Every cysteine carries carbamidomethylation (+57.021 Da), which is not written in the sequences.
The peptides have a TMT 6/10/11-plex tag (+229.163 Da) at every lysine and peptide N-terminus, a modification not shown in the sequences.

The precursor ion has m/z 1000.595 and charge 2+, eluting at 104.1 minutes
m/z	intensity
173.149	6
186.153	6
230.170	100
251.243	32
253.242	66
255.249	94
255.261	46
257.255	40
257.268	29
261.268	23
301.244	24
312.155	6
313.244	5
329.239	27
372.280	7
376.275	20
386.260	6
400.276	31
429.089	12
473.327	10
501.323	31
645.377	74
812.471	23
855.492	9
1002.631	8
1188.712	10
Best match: VATPVDWKPGDK
Reliability: very high
Mods: only the fixed ones
Theoretical neutral mass: 1999.1711 Da
Bonds covered: 7 of 11
Protein's organism: Cyprinodon variegatus
Fragment ions: 230.170 = intact tag, 301.244 = a1, 312.155 = int. PVD, 329.239 = b1, 372.280 = a2, 376.275 = y1, 400.276 = b2, 473.327 = a3, 501.323 = b3, 645.377 = y4, 812.471 = b6, 855.492 = int. PVDWK, 1002.631 = y5, 1188.712 = y6

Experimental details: Organism(s): Cyprinodon variegatus. Sample conditions: run type: fraction series; material: liver; sex: male; TMT mix: 5 ethinyl estradiol 100 ng/L pools and 5 solvent control (DMSO) pools; time: 7 days exposure. The peptides result from digestion with trypsin. Instrument | LTQ Orbitrap Elite.